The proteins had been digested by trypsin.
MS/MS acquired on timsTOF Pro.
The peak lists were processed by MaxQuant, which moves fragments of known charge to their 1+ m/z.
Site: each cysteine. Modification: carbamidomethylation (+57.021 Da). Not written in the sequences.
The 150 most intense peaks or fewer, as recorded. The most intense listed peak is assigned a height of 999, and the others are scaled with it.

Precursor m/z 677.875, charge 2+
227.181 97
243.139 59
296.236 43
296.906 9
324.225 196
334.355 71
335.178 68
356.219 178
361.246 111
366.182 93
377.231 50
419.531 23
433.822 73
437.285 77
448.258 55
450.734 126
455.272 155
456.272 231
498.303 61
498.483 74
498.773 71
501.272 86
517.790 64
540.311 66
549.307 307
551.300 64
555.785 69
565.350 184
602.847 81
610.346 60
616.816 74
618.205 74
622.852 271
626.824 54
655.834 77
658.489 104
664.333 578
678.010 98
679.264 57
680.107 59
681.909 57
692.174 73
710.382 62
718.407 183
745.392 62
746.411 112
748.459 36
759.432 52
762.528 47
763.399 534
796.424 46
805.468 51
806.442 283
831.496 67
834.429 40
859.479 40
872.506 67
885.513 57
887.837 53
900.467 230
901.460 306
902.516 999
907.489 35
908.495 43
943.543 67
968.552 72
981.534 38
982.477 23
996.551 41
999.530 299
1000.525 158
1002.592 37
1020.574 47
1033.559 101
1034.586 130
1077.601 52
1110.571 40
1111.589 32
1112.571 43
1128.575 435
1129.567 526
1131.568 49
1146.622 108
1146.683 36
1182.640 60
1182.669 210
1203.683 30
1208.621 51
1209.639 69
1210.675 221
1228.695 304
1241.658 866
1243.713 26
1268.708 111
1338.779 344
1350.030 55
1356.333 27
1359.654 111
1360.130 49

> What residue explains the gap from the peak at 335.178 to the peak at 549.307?
The residue mass of lysine (K) with hydroxyisobutyrylation is 214.132, which matches the gap of 214.129.

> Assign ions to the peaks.
1241.658 [y10+]; 664.333 [y5+]; 763.399 [y6+]; 1128.575 [y9+]; 549.307 [y4+]; 999.530 [y8+]; 806.442 [b7+]; 900.467 [y7+]; 356.219 [b3+]; 1000.525 [y8+ M+1]; 450.734 [y7++]; 555.785 [y9-H2O++]; 335.178 [y3+]; 745.392 [y6-H2O+]; 1077.601 [b9+]; 1208.621 [b10+]; 1020.574 [b8+]; 1110.571 [y9-H2O+]

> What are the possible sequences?
ILEVHVDK(+86.04)GMK (fairly high)